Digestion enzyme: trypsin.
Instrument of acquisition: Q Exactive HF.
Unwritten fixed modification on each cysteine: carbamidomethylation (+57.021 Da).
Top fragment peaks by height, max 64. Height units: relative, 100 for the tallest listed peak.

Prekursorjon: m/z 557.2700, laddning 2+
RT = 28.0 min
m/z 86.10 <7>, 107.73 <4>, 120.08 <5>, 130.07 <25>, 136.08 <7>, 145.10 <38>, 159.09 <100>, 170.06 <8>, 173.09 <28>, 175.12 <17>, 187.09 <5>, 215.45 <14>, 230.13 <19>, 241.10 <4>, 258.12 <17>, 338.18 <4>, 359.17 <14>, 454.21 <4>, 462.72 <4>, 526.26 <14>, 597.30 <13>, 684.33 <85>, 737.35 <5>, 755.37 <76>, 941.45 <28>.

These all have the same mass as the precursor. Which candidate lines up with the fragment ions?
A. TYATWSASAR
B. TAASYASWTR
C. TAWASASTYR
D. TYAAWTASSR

C (TAWASASTYR).

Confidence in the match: near certain
Interpreted peaks: 136.08 is Y immonium, 145.10 is a2, 159.09 is W immonium, 173.09 is b2, 175.12 is y1, 230.13 is int. AW-CO, 258.12 is int. AW, 338.18 is y2, 359.17 is b3, 462.72 is y8-NH3(2+), 526.26 is y4, 597.30 is y5, 684.33 is y6, 737.35 is y7-H2O, 755.37 is y7, 941.45 is y8